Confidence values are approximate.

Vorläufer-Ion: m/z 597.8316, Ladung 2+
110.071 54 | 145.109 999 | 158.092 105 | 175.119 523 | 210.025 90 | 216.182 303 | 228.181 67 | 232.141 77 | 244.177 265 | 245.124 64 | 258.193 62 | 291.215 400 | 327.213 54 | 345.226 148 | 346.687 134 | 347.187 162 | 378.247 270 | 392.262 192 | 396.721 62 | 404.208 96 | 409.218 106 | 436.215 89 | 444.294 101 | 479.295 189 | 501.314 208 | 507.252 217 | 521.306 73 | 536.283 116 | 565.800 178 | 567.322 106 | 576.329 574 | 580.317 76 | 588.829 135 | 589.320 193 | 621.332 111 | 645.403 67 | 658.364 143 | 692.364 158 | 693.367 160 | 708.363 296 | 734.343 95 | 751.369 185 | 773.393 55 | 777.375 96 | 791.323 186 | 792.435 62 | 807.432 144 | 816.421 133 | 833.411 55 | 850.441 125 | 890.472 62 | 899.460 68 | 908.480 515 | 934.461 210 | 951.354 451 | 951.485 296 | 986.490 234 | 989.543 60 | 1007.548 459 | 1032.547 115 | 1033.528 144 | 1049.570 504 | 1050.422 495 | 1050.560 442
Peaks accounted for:
mz,ion
145.109,intact tag
158.092,y1-NH3
175.119,y1
216.182,a1
244.177,b1
245.124,y2-NH3
327.213,b2-H2O
345.226,b2
436.215,y4
444.294,b3
507.252,y5
588.829,precursor-H2O++
589.320,precursor-NH3++
734.343,y7-NH3
751.369,y7
833.411,y8-NH3
850.441,y8
934.461,y9-NH3
951.485,y9
Assignment: [+144.1021]-VTVSR[+0.9840]ASSSR, probability 90%
Formula: C45[13C]3H87N16[15N]O18 | Calculated monoisotopic mass: 1193.6486 Da | Mass error: +0.0 ppm | Bond coverage: 6 of 9 | Protein match: Lamin-B1 (Lmnb1, P14733) | Taxon: Mus musculus | Neutral mass: 1193.649 Da | Residues whose order the peaks leave open: S4-R5

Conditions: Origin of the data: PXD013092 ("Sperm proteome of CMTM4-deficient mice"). Sample origin: Mus musculus. Experimental condition: material: sperm; itraq mix: Cmtm4 knockout and wild type. Proteolysis was carried out with trypsin. The instrument used was Q Exactive.